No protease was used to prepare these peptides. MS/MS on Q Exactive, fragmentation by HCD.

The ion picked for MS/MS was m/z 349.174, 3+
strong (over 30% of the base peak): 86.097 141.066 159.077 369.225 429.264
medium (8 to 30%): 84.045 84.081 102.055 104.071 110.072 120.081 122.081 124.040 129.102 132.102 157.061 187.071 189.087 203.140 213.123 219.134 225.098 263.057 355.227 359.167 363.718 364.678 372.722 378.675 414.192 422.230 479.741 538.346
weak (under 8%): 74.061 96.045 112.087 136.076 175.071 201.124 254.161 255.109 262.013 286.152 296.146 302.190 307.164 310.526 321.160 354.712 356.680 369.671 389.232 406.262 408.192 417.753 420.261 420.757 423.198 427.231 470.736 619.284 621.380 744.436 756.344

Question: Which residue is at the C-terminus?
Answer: The residue is leucine or isoleucine (L/I).

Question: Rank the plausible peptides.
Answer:
  SDRPYSHAL (0.90)
  SDRM[Oxidation]HALSL (0.10)
The fragments do not clearly separate these candidates.

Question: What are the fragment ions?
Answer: {"132.102": "y1", "203.140": "y2", "427.231": "y4", "422.230": "y7++", "479.741": "y8++", "359.167": "b3", "619.284": "b5", "470.736": "y8-H2O++", "175.071": "a2", "86.097": "imm(L/I)", "110.072": "imm(H)", "112.087": "imm(R-NH3)", "136.076": "imm(Y)"}

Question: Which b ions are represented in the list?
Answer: b3 and b5.